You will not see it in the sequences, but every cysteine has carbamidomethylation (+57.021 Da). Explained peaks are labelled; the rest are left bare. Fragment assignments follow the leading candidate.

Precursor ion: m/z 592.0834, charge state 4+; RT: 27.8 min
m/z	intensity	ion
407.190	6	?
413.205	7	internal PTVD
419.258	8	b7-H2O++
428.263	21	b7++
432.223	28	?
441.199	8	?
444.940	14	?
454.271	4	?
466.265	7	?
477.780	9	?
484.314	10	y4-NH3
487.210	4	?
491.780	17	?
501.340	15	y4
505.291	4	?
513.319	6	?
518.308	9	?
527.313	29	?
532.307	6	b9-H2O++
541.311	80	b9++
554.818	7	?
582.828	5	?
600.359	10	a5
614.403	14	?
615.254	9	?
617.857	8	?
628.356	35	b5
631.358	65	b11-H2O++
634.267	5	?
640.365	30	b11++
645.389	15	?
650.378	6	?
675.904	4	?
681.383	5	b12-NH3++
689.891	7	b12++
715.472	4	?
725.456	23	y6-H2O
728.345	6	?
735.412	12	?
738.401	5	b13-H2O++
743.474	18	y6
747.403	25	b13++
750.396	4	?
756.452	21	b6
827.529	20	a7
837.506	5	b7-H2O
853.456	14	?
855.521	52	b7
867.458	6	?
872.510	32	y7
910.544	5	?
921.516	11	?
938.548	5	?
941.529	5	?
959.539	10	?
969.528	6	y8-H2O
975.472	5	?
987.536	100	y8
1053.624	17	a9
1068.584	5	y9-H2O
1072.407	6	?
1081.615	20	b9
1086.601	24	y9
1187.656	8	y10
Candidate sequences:
#1 RFQPVKVPEPTVDET(+27.99)IQILK: 85%
#2 something else: 15%
Formula: C108H177N27O32 | Bond coverage: 10 of 19 | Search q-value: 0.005 | Precursor neutral mass: 2364.304 Da

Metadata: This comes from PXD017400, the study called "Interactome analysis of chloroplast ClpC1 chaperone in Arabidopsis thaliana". This one is from Arabidopsis thaliana. Recorded for this sample: material: rosette leaf, StrepTactin affinity eluate. Proteins were subjected to digestion with trypsin. Instrument = Q Exactive.